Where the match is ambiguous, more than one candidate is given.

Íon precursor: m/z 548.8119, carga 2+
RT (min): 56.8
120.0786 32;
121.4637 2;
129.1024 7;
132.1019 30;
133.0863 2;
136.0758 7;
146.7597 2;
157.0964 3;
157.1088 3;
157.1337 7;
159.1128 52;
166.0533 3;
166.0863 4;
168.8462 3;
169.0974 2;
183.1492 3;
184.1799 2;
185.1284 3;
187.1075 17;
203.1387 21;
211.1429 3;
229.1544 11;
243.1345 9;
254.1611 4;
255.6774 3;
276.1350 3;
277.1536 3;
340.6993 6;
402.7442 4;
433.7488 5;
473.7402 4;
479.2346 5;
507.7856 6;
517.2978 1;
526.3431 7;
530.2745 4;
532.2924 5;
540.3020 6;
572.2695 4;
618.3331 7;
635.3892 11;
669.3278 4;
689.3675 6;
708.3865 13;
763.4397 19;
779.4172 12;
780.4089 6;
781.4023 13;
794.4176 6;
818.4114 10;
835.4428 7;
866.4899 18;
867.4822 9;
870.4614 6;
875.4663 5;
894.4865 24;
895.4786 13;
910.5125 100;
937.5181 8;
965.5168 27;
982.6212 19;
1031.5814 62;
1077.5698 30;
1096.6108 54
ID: SVFQRYLAL [very high, 99%]
Calculated monoisotopic mass: 1095.6077 Da
Precursor mass error: +1.4 ppm
Intensity explained: 58%
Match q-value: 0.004
Taxon: Homo sapiens
Precursor neutral mass: 1095.609 Da
Residues whose order the peaks leave open: S1-V2
Marked peaks: 132.1019 [y1], 203.1387 [y2], 635.3892 [y5], 763.4397 [y6], 910.5125 [y7], 187.1075 [b2], 618.3331 [b5], 781.4023 [b6], 894.4865 [b7], 965.5168 [b8], 185.1284 [y2-H2O], 169.0974 [b2-H2O], 159.1128 [a2], 866.4899 [a7], 937.5181 [a8], 540.3020 [precursor-NH3²⁺], 1096.6108 [precursor], 276.1350 [FQ internal], 277.1536 [YL internal], 120.0786 [immonium F], 136.0758 [immonium Y]

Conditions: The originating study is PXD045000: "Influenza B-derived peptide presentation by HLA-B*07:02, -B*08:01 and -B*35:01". The specimen is from Homo sapiens. Sample conditions: strain: C1R.B*07:02; material: B-lymphoblastoid cells; genotype: transfected with HLA-B*07:02; treatment: uninfected; extract: HLA class I peptides immunopurified with W6/32 antibody; fraction: pool 1. Enzyme: none (no digestion step). Acquired on Q Exactive.